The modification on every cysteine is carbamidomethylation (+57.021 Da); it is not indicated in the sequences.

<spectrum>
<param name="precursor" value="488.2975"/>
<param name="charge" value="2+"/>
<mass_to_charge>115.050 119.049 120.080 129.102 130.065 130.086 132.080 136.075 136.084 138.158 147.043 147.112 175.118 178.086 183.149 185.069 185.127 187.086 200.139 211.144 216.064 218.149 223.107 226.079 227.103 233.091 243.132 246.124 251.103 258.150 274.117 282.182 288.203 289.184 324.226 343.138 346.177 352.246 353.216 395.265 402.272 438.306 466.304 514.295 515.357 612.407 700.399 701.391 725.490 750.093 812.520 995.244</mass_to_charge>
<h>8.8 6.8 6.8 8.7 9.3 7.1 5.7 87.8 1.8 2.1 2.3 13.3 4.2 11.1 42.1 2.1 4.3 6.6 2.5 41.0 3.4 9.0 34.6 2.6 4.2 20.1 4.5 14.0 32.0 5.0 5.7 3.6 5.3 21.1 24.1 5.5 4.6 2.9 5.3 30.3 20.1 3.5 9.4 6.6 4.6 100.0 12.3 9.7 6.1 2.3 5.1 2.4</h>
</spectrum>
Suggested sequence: YSIPIIAAK (0.99)
Elemental formula: C47H78N10O12; Theoretical neutral mass: 974.5801 Da; Intensity explained: 76%; Bond coverage: 8 of 8; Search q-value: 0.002; Residues the ladder does not order: none
Fragment annotation: 147.112 is y1, 218.149 is y2, 289.184 is y3, 402.272 is y4, 515.357 is y5, 612.407 is y6, 725.490 is y7, 812.520 is y8, 251.103 is b2, 129.102 is y1-H2O, 130.086 is y1-NH3, 200.139 is y2-H2O, 233.091 is b2-H2O, 346.177 is b3-H2O, 223.107 is a2, 183.149 is int IP-CO, 185.127 is int IA, 211.144 is int IP, 324.226 is int IPI, 395.265 is int PIIA, 466.304 is int PIIAA, 136.075 is imm. Y

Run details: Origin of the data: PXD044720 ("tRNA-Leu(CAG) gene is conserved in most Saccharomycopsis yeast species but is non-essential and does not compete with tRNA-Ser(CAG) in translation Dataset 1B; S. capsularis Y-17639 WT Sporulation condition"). Species sampled: Saccharomycopsis capsularis. The study asks whether the conserved tRNA-Leu(CAG) gene in Saccharomycopsis yeasts contributes to translation of CUG codons as leucine, particularly in sporulation genes. This dataset holds proteomic peak lists from wild-type S. capsularis grown under sporulation conditions, used to detect the amino acid at CUG codon sites. Conditions of this sample: strain: Y-17639; genotype: wild type; material: cells; medium: YM agar; time: 24 days; condition: sporulation. Proteins were cut into peptides with trypsin. Instrument for these spectra: Q Exactive. Multiply charged fragments may be listed at their singly charged m/z, since the data were charge-deconvoluted.